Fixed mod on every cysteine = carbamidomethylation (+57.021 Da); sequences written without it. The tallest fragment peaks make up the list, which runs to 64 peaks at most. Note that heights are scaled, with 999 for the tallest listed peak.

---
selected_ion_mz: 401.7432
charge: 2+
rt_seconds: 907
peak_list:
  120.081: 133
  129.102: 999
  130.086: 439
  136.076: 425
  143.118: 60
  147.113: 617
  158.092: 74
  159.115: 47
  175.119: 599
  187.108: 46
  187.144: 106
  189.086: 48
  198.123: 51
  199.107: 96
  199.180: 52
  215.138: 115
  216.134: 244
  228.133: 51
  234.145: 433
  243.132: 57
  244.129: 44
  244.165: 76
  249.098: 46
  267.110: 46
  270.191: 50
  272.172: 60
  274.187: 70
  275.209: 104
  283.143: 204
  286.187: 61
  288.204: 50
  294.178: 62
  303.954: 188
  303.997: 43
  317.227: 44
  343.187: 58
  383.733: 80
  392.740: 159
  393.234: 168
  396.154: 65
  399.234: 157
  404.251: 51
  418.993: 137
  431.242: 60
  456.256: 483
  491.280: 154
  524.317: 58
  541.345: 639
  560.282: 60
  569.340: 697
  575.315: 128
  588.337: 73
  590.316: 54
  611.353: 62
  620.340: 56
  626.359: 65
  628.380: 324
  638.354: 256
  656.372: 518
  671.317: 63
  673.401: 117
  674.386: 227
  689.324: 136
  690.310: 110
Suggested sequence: RLEGLSK (almost certain, 99%)
Formula: C34H63N11O11; Precursor mass error: +1.2 ppm; Share of listed intensity explained: 53%; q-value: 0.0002
Peak annotations: 147.113: y1 +K, 234.145: y2 +S, 404.251: y4 +GL, 270.191: b2 +RL, 399.234: b3 +E, 456.256: b4 +G, 569.340: b5 +L, 656.372: b6 +S, 129.102: y1-H2O, 130.086: y1-NH3, 216.134: y2-H2O, 541.345: a5, 628.380: a6, 392.740: prec-H2O²⁺

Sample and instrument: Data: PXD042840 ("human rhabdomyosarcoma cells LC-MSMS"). This one is from Homo sapiens. Cells lysed in 8 M urea, reduced, alkylated with iodoacetamide, trypsin digested, C18 desalted; nanoLC on C18 column, Q Exactive HF-X, positive DDA top 40 HCD, m/z 350-1500, label-free. Recorded for this sample: strain: RD cell line; EV-A71 strain H; material: cells; medium: DMEM with 2% FBS; treatment: EV-A71 infection + Pien Tze Huang; dose: 20 µg/mL Pien Tze Huang; MOI 0.01; time: 24 h. Enzyme used for proteolysis: trypsin. Frag. method: HCD.